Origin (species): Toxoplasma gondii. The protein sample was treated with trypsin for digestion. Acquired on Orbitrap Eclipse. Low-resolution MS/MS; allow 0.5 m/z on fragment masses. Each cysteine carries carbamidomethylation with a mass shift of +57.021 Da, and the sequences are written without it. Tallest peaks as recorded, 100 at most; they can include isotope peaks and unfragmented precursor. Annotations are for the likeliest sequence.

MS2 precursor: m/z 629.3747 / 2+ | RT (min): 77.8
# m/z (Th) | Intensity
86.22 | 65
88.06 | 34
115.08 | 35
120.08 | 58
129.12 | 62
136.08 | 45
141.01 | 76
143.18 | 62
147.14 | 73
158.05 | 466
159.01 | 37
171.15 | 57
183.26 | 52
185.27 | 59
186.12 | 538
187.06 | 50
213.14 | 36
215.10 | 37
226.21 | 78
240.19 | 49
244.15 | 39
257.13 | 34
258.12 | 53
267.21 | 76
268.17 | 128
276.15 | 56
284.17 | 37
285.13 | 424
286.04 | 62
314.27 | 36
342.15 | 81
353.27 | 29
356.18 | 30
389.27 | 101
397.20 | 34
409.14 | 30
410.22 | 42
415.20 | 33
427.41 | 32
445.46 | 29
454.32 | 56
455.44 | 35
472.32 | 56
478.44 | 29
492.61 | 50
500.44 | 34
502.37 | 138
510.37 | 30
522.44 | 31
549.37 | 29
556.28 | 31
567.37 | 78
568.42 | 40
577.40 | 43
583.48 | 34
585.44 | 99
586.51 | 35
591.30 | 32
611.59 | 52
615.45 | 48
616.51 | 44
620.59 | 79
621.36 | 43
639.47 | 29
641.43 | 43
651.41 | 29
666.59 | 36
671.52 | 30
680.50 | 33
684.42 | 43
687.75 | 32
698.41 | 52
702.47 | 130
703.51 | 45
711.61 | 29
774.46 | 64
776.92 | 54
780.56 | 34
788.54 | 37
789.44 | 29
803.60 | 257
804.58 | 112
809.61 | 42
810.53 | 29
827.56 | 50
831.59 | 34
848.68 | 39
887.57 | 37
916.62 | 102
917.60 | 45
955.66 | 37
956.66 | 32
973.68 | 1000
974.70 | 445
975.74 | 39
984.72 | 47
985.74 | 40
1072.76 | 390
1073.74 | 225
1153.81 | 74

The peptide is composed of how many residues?
Residues: 12.

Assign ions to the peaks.
Imm-L/I	86.22
y1-H2O	129.12
y1	147.14
a2	158.05
b2	186.12
a3	257.13
y2-H2O	258.12
b3-H2O	267.21
b3-NH3	268.17
y2	276.15
b3	285.13
a4	314.27
b4	342.15
y3	389.27
y4	502.37
b6	556.28
y5	615.45
y6-H2O	684.42
y6	702.47
y6 isotope	703.51
y7	803.60
y7 isotope	804.58
y8	916.62
y8 isotope	917.60
y9-H2O	955.66
y9	973.68
y9 isotope	974.70
y10	1072.76
y10 isotope	1073.74

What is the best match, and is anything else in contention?
NAVGLTSLLLEK
Match probability: 0.99

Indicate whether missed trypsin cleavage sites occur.
Missed sites: 0.

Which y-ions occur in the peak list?
y1, y2, y3, y4, y5, y6, y7, y8, y9 and y10.

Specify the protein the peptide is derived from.
Guanylate-binding protein (TGME49_310220, S8G3K6), residues 591 to 602.

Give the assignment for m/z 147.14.
m/z 147.14 is assigned as y1, that is, the last residue (K), charge 1+.